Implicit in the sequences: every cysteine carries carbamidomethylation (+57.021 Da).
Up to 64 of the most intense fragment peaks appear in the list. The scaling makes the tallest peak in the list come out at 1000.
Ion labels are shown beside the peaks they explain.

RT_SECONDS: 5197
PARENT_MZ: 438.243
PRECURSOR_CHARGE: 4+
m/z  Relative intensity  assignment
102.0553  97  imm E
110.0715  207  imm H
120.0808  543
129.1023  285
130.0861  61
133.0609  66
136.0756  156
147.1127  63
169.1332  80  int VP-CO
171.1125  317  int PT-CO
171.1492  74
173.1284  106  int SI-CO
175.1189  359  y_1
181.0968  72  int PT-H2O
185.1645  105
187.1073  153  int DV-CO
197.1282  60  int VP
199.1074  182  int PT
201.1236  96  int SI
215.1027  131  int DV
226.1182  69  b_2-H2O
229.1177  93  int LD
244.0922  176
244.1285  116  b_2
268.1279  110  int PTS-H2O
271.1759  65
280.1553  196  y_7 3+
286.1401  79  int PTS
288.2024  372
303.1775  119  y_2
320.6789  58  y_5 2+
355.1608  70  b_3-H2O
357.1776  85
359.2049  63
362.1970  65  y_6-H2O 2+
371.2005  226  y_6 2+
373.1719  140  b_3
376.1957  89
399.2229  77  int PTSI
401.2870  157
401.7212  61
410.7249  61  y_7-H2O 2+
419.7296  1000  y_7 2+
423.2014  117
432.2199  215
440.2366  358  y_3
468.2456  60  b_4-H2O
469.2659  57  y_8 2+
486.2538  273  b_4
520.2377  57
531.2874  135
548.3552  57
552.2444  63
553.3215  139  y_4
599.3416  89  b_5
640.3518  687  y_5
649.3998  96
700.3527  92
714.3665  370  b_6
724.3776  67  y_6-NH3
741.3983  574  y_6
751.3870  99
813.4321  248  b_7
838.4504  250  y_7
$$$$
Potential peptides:
1. DKEILDVVPTSIHQR (confidence 0.99)
Modifications: none | Molecular formula: C76H128N22O25 | Backbone bonds with an ion: 13 of 14 | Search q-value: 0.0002

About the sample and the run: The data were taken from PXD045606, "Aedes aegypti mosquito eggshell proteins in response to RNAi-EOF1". The sample under study is from Aedes aegypti aegypti. Aedes aegypti females were injected with dsRNA against eggshell organizing factor 1 (EOF1) or a firefly luciferase control, then blood fed. Eggshells from mature follicles were isolated and their proteins compared by proteomics to find proteins changed by EOF1 knockdown. Recorded for this sample: material: eggshell from mature ovarian follicles; extract: 6 M guanidine hydrochloride extraction, gel band; time: 4 days after blood meal. The digestion used trypsin. What were the spectra measured on? Q Exactive Plus.